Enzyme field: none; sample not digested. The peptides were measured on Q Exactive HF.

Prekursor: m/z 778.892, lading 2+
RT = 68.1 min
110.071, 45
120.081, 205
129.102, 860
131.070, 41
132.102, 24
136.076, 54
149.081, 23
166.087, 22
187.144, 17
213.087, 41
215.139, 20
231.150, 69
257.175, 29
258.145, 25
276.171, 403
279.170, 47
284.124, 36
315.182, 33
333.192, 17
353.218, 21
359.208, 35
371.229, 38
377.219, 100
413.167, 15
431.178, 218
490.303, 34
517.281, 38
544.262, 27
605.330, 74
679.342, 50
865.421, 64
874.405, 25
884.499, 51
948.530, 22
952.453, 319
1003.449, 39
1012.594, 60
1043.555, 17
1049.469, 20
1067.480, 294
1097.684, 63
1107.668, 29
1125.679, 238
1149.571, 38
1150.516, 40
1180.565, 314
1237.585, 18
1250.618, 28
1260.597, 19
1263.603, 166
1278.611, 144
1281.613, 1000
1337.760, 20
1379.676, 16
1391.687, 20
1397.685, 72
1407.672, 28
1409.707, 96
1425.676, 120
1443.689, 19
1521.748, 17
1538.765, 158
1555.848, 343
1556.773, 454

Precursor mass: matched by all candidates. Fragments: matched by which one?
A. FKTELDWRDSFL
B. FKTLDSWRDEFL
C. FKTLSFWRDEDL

Candidate B: FKTLDSWRDEFL. How many b and y ions match? 9 for A, 16 for B and 9 for C.

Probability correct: 0.99
Interpreted peaks:
| m/z | ion |
|---|---|
| 120.08 | imm. F |
| 132.10 | y1 |
| 187.14 | int(TL-CO) |
| 215.14 | int(TL) |
| 276.17 | b2 |
| 279.17 | y2 |
| 359.21 | b3-H2O |
| 377.22 | b3 |
| 490.30 | b4 |
| 605.33 | b5 |
| 679.34 | y5 |
| 865.42 | y6 |
| 952.45 | y7 |
| 1049.47 | y8-H2O |
| 1067.48 | y8 |
| 1149.57 | b9 |
| 1180.57 | y9 |
| 1250.62 | a10 |
| 1260.60 | b10-H2O |
| 1263.60 | y10-H2O |
| 1278.61 | b10 |
| 1281.61 | y10 |
| 1391.69 | y11-H2O |
| 1397.69 | a11 |
| 1407.67 | b11-H2O |
| 1409.71 | y11 |
| 1425.68 | b11 |
| 1556.77 | p |